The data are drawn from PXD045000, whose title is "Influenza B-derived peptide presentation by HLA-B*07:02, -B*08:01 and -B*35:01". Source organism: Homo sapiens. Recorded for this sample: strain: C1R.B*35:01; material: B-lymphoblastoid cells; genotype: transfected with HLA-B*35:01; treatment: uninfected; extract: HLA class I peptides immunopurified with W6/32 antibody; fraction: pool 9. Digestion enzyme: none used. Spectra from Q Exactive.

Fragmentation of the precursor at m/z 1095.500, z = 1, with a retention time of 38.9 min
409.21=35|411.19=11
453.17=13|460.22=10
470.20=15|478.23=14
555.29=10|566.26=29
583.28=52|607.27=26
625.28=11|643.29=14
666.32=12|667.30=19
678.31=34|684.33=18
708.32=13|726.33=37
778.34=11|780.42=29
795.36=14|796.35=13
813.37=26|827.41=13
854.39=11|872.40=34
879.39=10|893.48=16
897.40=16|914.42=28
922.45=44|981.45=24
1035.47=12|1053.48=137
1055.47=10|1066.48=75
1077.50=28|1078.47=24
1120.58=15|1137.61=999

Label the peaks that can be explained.
981.45 is y9, 470.20 is b5, 583.28 is b6 +L, 684.33 is b7 +T, 813.37 is b8 +E, 914.42 is b9 +T, 453.17 is b5-NH3, 566.26 is b6-NH3, 666.32 is b7-H2O, 667.30 is b7-NH3, 795.36 is b8-H2O, 796.35 is b8-NH3, 897.40 is b9-NH3, 555.29 is a6, 1078.47 is p-NH3

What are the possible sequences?
- NPSGNLTETY (prob. 0.99)

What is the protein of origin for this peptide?
Filamin-A (FLNA, P21333), residues 1299 to 1308.

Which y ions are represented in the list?
y9.

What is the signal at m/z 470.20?
m/z 470.20 is due to b5, that is, the first 5 residues (NPSGN), charge 1+.